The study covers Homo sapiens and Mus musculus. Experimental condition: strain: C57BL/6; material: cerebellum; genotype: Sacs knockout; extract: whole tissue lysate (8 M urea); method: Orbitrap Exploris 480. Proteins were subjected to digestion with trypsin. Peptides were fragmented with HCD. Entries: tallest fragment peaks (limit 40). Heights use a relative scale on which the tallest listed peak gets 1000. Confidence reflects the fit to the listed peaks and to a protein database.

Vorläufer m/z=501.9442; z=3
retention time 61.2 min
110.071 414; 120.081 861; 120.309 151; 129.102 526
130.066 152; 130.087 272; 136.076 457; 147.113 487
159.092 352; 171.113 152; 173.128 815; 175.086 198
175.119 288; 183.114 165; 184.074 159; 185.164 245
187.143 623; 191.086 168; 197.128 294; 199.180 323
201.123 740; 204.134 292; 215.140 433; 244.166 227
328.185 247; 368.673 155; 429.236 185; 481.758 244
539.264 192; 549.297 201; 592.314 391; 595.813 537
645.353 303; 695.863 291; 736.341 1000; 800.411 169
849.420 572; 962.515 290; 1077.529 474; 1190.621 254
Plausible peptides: {"ITVLDLISC[+57.0215]REGK": "high, 99%"}
Molecular formula: C64H114N18O21S | Theoretical neutral mass: 1502.8127 Da | Stretches of unproven order: S8-E11
Fragment ions:
- y_1-H2O+, 129.102
- y_1-NH3+, 130.087
- y_1+, 147.113
- internal TV-CO, 173.128
- internal TV-H2O, 183.114
- a_2+, 187.143
- b_2-H2O+, 197.128
- internal TV, 201.123
- y_2+, 204.134
- b_2+, 215.140
- internal VLD, 328.185
- y_6++, 368.673
- internal TVLD, 429.236
- y_8++, 481.758
- y_9++, 539.264
- y_10++, 595.813
- y_11++, 645.353
- y_12++, 695.863
- y_6+, 736.341
- y_7+, 849.420
- y_8+, 962.515
- y_9+, 1077.529
- y_10+, 1190.621